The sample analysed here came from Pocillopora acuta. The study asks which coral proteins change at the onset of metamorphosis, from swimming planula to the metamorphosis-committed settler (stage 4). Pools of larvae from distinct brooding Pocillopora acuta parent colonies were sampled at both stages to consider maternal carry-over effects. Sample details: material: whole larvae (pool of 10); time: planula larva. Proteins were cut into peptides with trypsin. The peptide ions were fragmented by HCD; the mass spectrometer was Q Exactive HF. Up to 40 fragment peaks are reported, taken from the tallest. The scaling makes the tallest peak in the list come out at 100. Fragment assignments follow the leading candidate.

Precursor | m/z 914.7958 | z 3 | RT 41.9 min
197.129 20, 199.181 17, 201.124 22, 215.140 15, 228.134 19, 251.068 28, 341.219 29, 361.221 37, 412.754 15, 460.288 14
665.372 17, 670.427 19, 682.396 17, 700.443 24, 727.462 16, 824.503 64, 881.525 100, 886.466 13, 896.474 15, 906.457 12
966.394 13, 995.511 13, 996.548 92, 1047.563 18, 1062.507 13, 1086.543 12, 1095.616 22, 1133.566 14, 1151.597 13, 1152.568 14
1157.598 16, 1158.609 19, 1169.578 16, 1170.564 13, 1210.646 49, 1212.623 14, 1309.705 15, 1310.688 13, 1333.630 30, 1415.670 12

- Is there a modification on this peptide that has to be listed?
  No, none to report.

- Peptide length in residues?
  27 residues.

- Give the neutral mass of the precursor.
  Take the m/z, subtract 1.00728, multiply what remains by 3, and you get 2741.366 Da.

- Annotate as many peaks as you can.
  881.525 → y9
996.548 → y10
824.503 → y8
1210.646 → y12
361.221 → y3
341.219 → b3
1095.616 → y11
201.124 → TV internal
228.134 → IN internal
670.427 → y6
665.372 → b7-NH3
682.396 → b7
199.181 → a2
1169.578 → b12
1309.705 → y13
412.754 → y8 2+
1152.568 → b12-NH3
460.288 → y4
995.511 → b10
1415.670 → b14-H2O

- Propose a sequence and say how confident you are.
  LINLGGNPTDSSYTVDVDGPGPLVSVR, probability 90%

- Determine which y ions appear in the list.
  y3, y4, y6, y8, y9, y10, y11, y12 and y13.